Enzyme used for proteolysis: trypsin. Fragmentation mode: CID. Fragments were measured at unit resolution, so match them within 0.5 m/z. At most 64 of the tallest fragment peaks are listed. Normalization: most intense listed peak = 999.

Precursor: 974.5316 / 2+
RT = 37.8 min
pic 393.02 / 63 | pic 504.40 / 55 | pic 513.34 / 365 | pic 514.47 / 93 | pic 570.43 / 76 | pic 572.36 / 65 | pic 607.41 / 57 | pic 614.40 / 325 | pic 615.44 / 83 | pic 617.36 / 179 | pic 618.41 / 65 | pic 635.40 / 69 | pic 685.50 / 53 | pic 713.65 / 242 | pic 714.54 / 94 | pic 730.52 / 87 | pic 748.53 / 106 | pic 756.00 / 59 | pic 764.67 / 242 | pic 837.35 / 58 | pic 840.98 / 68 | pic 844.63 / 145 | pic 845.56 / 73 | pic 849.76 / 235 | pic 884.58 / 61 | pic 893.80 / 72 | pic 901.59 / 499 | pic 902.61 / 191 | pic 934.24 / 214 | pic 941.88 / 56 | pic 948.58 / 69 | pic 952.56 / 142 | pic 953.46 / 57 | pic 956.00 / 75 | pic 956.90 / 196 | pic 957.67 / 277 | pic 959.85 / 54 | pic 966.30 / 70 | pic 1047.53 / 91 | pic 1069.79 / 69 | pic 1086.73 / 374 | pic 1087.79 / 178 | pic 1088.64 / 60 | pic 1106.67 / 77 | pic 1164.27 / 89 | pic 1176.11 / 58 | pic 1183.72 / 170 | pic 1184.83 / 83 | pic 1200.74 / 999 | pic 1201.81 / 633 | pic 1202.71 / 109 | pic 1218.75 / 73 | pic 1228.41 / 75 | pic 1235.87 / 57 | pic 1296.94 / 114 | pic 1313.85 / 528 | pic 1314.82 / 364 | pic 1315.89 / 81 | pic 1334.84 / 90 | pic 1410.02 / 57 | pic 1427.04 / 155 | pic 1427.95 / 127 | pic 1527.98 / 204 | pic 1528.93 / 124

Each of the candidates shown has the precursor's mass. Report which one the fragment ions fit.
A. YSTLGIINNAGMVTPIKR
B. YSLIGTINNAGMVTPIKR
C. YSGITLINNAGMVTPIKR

(C)
Matching the b and y ions to the spectrum gives 15 for A, 14 for B and 17 for C.

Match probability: 99%
Marked peaks: y11 = 1200.74; y11 M+1 = 1201.81; y12 = 1313.85; y8 = 901.59; y10 = 1086.73; y4 = 513.34; y12 M+1 = 1314.82; y5 = 614.40; y14 2+ = 764.67; y6 = 713.65; y16 2+ = 849.76; y14 = 1527.98; y8 M+1 = 902.61; b6-H2O = 617.36; y10 M+1 = 1087.79; y11-NH3 = 1183.72; y13 = 1427.04; y7 = 844.63; y13 M+1 = 1427.95; y14 M+1 = 1528.93; b7 = 748.53; y6 M+1 = 714.54; y4 M+1 = 514.47; b10 = 1047.53; b13 = 1334.84; b7-H2O = 730.52; y11-NH3 M+1 = 1184.83; y5 M+1 = 615.44; b12-NH3 = 1218.75; y10-NH3 = 1069.79; b6 = 635.40; a9 = 948.58; y8-NH3 = 884.58; a6 = 607.41; b12 = 1235.87; y13-NH3 = 1410.02; b5-H2O = 504.40